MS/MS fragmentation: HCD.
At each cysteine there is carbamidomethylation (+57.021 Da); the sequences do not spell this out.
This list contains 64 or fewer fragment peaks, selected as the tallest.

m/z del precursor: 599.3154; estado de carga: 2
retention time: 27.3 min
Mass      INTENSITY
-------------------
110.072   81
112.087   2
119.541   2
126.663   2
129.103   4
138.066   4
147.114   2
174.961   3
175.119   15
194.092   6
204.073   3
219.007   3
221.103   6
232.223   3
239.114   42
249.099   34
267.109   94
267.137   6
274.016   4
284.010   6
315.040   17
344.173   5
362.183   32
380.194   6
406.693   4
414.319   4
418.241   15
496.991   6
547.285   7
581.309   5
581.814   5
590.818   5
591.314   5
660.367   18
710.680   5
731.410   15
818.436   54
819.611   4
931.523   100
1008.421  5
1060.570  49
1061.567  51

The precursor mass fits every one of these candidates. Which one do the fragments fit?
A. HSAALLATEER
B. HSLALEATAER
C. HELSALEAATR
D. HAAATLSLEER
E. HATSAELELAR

C, which is HELSALEAATR. For the b and y ions, the match counts are 2 for A, 3 for B, 10 for C, 2 for D and 2 for E.

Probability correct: 99%
Identified fragments: 110.072 -> imm. H, 112.087 -> imm. R-NH3, 175.119 -> y1, 239.114 -> a2, 249.099 -> b2-H2O, 267.109 -> b2, 362.183 -> b3-H2O, 380.194 -> b3, 418.241 -> y4, 547.285 -> y5, 660.367 -> y6, 731.410 -> y7, 818.436 -> y8, 931.523 -> y9, 1060.570 -> y10, 1061.567 -> y10 iso1